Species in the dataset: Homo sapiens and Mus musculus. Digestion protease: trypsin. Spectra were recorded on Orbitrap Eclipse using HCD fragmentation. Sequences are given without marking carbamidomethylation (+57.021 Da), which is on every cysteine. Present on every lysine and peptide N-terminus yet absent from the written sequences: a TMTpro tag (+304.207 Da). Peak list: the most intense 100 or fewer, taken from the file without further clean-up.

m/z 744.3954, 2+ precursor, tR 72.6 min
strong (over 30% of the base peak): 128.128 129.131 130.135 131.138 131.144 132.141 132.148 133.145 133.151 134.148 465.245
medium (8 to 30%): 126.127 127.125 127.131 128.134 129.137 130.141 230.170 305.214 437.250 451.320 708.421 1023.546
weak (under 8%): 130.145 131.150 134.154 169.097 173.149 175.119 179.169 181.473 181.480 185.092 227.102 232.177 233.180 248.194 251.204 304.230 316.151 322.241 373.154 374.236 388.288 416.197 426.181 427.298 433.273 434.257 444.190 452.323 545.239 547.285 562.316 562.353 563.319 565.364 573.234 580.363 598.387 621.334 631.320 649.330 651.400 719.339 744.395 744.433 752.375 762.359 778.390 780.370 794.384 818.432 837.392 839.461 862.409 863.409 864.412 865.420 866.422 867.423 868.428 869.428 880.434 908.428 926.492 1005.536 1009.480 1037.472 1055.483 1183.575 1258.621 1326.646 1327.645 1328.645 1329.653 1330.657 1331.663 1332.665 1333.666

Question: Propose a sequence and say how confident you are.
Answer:
  CPSMGAEK (confidence 99%)

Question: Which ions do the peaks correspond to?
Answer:
451.320,y1
580.363,y2
651.400,y3
708.421,y4
839.461,y5
926.492,y6
1023.546,y7
465.245,b1
649.330,b3
780.370,b4
837.392,b5
908.428,b6
1037.472,b7
562.353,y2-H2O
1005.536,y7-H2O
631.320,b3-H2O
762.359,b4-H2O
437.250,a1
621.334,a3
752.375,a4
880.434,a6
1009.480,a7
744.395,p 2+
185.092,PS internal
373.154,PSMG internal
444.190,PSMGA internal
573.234,PSMGAE internal
305.214,whole tag
126.127,reporter
127.125,reporter
127.131,reporter
128.128,reporter
128.134,reporter
129.131,reporter
129.137,reporter
130.135,reporter
130.141,reporter
130.145,reporter
131.138,reporter
131.144,reporter
131.150,reporter
132.141,reporter
132.148,reporter
133.145,reporter
133.151,reporter
134.148,reporter
134.154,reporter
452.323,y1 iso1

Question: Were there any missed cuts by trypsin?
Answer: The peptide contains none.

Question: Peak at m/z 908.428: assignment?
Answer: m/z 908.428 is due to b6, that is, the first 6 residues (CPSMGA), charge 1+.